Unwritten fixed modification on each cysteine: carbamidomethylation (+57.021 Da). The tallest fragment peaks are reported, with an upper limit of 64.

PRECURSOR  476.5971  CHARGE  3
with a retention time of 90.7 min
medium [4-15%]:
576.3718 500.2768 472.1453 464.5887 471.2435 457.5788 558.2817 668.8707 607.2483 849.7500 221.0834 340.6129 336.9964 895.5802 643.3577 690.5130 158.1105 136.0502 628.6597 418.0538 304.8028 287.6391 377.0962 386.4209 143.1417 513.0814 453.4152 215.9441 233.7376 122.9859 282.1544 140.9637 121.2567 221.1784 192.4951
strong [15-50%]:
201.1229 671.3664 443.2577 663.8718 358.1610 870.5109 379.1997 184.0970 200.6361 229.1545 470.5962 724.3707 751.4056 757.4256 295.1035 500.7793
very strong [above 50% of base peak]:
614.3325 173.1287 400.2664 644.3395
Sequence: TVK[Succinyl]ELIEDPRK 99%
Mods: succinylation on K3
Molecular formula: C62H106N16O22
Precursor error: +1.9 ppm
Source protein: Dihydrolipoyllysine-residue succinyltransferase component of 2-oxoglutarate dehydrogenase complex, mitochondrial (KGD2, P19262)
Organism: Saccharomyces cerevisiae
Precursor neutral mass: 1426.769 Da
Order not shown by the fragments: E7-D8, P9-K11
Fragment assignments: 173.1287 = a2, 200.6361 = y3++, 201.1229 = b2, 358.1610 = K[Succinyl]E internal, 400.2664 = y3, 470.5962 = p-H2O+++, 500.2768 = y8++, 500.7793 = y8++ isotope, 558.2817 = b4, 614.3325 = y9++, 644.3395 = y5, 663.8718 = y10++, 671.3664 = b5, 757.4256 = y6, 870.5109 = y7

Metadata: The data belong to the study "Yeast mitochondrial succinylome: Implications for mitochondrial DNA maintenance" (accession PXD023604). Material from Saccharomyces cerevisiae was analysed. The sample: material: mitochondria (mitoplasts); genotype: wild type; extract: anti-succinyllysine enrichment. Digestion: trypsin. Instrument: LTQ Orbitrap Elite, HCD.